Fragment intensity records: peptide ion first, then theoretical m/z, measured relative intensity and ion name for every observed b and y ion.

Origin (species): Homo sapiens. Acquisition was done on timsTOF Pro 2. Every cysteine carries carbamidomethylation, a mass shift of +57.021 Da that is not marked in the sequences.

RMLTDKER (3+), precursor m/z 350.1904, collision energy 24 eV
288.149;100 [b2] / 304.162;30 [y2] /
401.233;59 [b3] / 432.257;45 [y3] /
547.283;73 [y4] / 648.331;19 [y5] /
761.415;39 [y6]

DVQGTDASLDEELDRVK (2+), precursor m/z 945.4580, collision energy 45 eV
343.161;44 [b3] / 400.183;41 [b4] /
402.282;100 [y3] / 501.230;11 [b5] /
517.309;59 [y4] / 616.257;55 [b6] /
630.393;59 [y5] / 687.294;14 [b7] /
759.436;11 [y6] / 774.326;24 [b8] /
888.479;11 [y7] / 1003.505;49 [y8] /
1116.589;43 [y9] / 1203.622;15 [y10] /
1260.523;44 [b12] / 1274.659;28 [y11] /
1389.686;48 [y12] / 1488.634;46 [b14] /
1547.755;17 [y14]

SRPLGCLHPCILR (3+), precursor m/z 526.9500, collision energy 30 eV
244.140;14 [b2] / 288.203;7 [y2] /
341.193;9 [b3] / 401.287;8 [y3] /
454.277;51 [b4] / 454.760;33 [y7(2+)] /
461.240;6 [b8(2+)] / 511.299;18 [b5] /
561.318;24 [y4] / 563.286;31 [y9(2+)] /
619.828;16 [y10(2+)] / 646.324;26 [b11(2+)] /
658.370;100 [y5] / 784.413;25 [b7] /
795.429;13 [y6] / 921.472;15 [b8]

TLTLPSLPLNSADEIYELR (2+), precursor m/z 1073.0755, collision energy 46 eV
215.139;30 [b2] / 288.203;12 [y2] /
316.187;100 [b3] / 417.246;11 [y3] /
429.271;45 [b4] / 526.324;35 [b5] /
580.309;80 [y4] / 613.356;69 [b6] /
726.440;48 [b7] / 822.436;28 [y6] /
936.576;42 [b9] / 937.463;32 [y7] /
1008.500;67 [y8] / 1095.532;26 [y9] /
1137.651;40 [b11] / 1209.575;28 [y10] /
1323.715;26 [b13] / 1419.711;65 [y12]